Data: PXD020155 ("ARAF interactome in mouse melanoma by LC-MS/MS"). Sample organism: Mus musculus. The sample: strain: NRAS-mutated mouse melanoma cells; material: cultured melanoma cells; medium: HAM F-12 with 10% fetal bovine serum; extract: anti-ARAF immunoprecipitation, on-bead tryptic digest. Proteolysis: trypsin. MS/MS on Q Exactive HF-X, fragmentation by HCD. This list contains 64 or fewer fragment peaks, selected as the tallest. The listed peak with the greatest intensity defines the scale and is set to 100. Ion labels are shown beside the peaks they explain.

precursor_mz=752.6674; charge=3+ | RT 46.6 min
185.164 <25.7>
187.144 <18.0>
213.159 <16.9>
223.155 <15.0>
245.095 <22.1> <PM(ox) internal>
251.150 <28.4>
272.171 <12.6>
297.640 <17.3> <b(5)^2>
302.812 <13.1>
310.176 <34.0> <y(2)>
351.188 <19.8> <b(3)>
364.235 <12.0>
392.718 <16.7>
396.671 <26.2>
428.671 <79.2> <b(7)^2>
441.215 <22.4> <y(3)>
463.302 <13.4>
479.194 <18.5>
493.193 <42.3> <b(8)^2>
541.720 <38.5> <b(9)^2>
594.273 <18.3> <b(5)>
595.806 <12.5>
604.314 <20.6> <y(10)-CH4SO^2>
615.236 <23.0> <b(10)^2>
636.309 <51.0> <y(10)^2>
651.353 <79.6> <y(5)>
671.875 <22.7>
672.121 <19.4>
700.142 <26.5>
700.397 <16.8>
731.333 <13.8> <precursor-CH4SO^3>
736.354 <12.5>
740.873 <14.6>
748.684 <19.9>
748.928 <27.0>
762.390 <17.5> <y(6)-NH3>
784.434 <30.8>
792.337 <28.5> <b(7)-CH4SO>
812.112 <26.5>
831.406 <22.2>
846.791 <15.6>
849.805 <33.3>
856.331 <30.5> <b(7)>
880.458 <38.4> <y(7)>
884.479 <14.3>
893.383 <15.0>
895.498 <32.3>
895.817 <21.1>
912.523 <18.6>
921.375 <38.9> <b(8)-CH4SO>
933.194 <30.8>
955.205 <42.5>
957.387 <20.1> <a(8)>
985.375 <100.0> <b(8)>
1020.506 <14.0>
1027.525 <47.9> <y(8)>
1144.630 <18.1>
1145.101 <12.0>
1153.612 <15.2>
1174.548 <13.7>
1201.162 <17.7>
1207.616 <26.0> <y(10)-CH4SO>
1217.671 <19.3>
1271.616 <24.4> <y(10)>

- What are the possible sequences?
  RGHNEM(ox)DEPM(ox)FTQPLMYK (secure)